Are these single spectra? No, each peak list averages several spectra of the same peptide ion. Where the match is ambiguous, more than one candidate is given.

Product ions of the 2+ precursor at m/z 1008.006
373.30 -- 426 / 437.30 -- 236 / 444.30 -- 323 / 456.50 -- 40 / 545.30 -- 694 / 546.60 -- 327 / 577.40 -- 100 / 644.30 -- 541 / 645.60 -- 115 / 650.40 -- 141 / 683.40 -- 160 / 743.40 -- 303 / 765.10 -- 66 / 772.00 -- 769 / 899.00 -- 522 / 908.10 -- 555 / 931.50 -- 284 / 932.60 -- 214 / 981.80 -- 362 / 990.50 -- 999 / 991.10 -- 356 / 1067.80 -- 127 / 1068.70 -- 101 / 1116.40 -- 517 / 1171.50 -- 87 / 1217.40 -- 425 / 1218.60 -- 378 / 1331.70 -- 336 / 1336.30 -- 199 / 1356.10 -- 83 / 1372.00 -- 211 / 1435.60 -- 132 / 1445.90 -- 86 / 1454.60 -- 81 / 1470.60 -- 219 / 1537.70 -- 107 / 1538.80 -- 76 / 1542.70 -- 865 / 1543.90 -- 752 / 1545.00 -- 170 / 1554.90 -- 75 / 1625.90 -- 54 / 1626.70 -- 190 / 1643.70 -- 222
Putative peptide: LSTGNPNNTNASTVVTAPEK (99%)
Mods: none
Elemental formula: C83H139N25O33
Calculated mass: 2013.9967 Da
Explained intensity: 55%
Cleavages seen: 13 of 19
From protein: Cryptic loci regulator 2 (clr2, O13881)
Residues: 74-93
Fragment ions: 1542.70 is y15; 772.00 is y15 2+; 545.30 is y5; 908.10 is y18 2+; 644.30 is y6; 1116.40 is y11; 373.30 is y3; 1217.40 is y12; 1218.60 is y12 iso1; 1331.70 is y13; 444.30 is y4; 743.40 is y7; 931.50 is y9; 1470.60 is b15; 932.60 is y9 iso1; 1171.50 is b12; 1445.90 is y14; 1554.90 is b16-NH3; 1625.90 is b17-NH3

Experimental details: Species sampled: Schizosaccharomyces pombe. Ion dissociation was performed by CID. Fragment tolerance: 0.5 m/z.